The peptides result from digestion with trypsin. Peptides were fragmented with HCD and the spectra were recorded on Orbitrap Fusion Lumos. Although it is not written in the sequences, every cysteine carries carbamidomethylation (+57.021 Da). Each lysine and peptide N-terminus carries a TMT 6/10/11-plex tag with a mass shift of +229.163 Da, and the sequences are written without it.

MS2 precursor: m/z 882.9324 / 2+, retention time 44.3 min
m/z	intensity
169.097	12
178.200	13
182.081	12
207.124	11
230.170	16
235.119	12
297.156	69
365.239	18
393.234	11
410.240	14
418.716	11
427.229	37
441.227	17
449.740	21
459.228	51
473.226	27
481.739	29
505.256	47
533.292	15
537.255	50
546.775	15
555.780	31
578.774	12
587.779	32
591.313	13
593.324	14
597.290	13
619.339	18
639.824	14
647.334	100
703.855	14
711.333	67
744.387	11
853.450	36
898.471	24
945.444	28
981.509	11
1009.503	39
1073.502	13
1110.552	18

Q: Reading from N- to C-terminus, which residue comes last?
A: Residue: tyrosine (Y).

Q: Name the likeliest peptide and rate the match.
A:
1. YGM(ox)NPHQTPAQLY, 99%

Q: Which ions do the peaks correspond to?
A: 182.081 y1 | 230.170 whole tag | 297.156 internal-PAQ | 365.239 a1 | 393.234 b1 | 410.240 internal-PAQL | 473.226 b6^2 | 533.292 b3-CH4SO | 537.255 b7^2 | 578.774 b8-H2O^2 | 587.779 b8^2 | 591.313 y5 | 597.290 b3 | 647.334 b4-CH4SO | 711.333 b4 | 744.387 b5-CH4SO | 945.444 b6 | 1009.503 b7-CH4SO | 1073.502 b7 | 1110.552 b8-CH4SO

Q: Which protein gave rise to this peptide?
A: Bifunctional purine biosynthesis protein ATIC (Atic, Q9CWJ9), residues 208 to 220.

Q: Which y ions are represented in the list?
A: y1 and y5.

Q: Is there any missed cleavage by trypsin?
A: No missed sites.